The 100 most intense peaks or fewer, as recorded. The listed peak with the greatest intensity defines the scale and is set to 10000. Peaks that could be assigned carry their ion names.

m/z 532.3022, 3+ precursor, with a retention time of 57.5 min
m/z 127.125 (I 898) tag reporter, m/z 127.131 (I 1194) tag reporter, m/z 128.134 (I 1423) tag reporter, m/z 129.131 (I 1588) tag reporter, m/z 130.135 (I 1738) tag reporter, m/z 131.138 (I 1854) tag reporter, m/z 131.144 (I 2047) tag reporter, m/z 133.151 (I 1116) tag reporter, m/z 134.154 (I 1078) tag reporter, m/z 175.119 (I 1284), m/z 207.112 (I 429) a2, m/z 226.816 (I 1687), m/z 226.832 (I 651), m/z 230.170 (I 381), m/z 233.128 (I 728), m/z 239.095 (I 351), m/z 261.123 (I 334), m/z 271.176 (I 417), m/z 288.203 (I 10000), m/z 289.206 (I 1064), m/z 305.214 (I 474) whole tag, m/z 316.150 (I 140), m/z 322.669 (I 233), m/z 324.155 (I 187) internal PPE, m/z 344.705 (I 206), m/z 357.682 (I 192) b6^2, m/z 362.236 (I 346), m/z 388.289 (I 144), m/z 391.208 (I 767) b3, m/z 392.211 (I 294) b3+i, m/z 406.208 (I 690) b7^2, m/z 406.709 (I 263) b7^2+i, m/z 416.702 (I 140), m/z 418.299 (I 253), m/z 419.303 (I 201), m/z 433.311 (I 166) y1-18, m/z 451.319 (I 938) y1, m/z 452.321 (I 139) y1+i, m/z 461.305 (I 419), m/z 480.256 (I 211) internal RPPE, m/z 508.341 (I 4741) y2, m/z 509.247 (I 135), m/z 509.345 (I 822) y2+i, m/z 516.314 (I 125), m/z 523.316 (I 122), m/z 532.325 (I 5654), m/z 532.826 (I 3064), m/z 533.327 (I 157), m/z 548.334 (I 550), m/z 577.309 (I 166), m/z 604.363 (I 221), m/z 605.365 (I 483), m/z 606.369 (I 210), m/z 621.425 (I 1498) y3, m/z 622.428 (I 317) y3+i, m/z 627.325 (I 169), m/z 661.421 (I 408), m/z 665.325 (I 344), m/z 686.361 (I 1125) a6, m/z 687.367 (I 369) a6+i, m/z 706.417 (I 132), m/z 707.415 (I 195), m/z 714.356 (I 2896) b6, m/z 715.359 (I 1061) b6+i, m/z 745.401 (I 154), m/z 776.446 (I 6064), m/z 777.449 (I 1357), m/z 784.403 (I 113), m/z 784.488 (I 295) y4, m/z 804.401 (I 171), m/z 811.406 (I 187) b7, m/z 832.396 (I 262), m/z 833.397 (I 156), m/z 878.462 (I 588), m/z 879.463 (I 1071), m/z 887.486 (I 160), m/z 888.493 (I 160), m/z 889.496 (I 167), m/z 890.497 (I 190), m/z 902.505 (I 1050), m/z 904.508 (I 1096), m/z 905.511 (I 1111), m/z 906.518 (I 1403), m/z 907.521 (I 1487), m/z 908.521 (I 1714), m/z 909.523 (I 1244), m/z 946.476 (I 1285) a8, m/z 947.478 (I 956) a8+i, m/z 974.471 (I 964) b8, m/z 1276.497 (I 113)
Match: SFRPPEPYLGK[TMTpro] (0.99)
Modified residues: a TMTpro tag on K11 | Elemental formula: C69[13C]7H116N16[15N]2O19 | Calculated mass: 1593.8840 Da | Share of listed intensity explained: 40% | Backbone bonds with an ion: 6 of 10 | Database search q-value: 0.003 | Protein match: Large ribosomal subunit protein uL6 (rplF, Q6MJ27) | Species: Bdellovibrio bacteriovorus | Neutral mass: 1593.885 Da | Residues whose order the peaks leave open: S1-R3, P4-E6

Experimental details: Proteins were cut into peptides with trypsin. Measured on Orbitrap Fusion Lumos.